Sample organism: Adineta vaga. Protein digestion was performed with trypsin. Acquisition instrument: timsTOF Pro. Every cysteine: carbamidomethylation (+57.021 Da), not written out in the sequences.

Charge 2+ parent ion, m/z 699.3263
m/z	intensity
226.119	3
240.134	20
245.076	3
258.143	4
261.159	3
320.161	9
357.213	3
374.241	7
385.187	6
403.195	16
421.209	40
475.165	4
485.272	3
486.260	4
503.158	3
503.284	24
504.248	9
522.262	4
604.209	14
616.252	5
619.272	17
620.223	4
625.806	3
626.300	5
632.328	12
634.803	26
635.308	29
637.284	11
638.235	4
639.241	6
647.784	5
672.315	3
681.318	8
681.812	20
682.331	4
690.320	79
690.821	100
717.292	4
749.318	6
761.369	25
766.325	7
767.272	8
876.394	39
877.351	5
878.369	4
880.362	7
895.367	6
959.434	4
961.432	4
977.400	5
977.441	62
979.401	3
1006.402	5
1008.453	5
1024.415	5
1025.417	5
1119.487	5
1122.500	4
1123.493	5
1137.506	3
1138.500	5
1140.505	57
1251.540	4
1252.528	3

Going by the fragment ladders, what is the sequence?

The precursor at m/z 699.3263 with charge 2+ has a neutral mass of 1396.638 Da.

y series | from C-terminus | start H2O + H+ (19.018):
y2 261.159: +242.141 = a gap (could be E + L/I, or K + N, in either order)
y3 374.241: +113.082 = L/I
y4 503.284: +129.043 = E
y5 632.328: +129.044 = E
y6 761.369: +129.041 = E
y7 876.394: +115.025 = D
y8 977.441: +101.047 = T
y9 1140.505: +163.064 = Y
How far from the last y ion to MH+? 257.14 = a gap (could be E + K, or R + T, in either order)

b series, N-terminal end first, starting from the mass of a proton (1.007):
b2 258.143: +257.136 = a gap (could be A + W, or E + K, or R + T, in either order)
b3 421.209: +163.066 = Y
b4 522.262: +101.053 = T
b5 637.284: +115.022 = D
b6 766.325: +129.041 = E
b7 895.367: +129.042 = E
b8 1024.415: +129.048 = E
b9 1137.506: +113.091 = L/I
b10 1251.540: +114.034 = N
Subtract the last b ion from the whole peptide (MH+, less water): 128.09 = K

From these steps alone: <257.136>YTDEEELNK. I and L are not distinguished.

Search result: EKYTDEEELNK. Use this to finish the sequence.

Gap 257.136 -> EK (257.138)
Peptide mass: 1396.636 Da (calculated).

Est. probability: 99%
What each peak is: {"690.821": "precursor-NH3++", "690.320": "precursor-H2O++", "977.441": "y8+", "1140.505": "y9+", "421.209": "b3+", "876.394": "y7+", "635.308": "y10++ iso1", "634.803": "y10++", "761.369": "y6+", "503.284": "y4+", "240.134": "b2-H2O+", "619.272": "b5-H2O+", "403.195": "b3-H2O+", "632.328": "y5+", "637.284": "b5+", "504.248": "b4-H2O+", "766.325": "b6+", "374.241": "y3+", "895.367": "b7+", "626.300": "y10-NH3++", "1006.402": "b8-H2O+", "1025.417": "b8+ iso1", "1024.415": "b8+", "877.351": "b7-H2O+", "1123.493": "y9-NH3+", "1119.487": "b9-H2O+", "1122.500": "y9-H2O+", "258.143": "b2+", "959.434": "y8-H2O+", "475.165": "internal TDEE", "486.260": "y4-NH3+", "522.262": "b4+", "1251.540": "b10+", "357.213": "y3-NH3+", "625.806": "y10-H2O++", "261.159": "y2+", "485.272": "y4-H2O+", "1137.506": "b9+", "245.076": "internal DE"}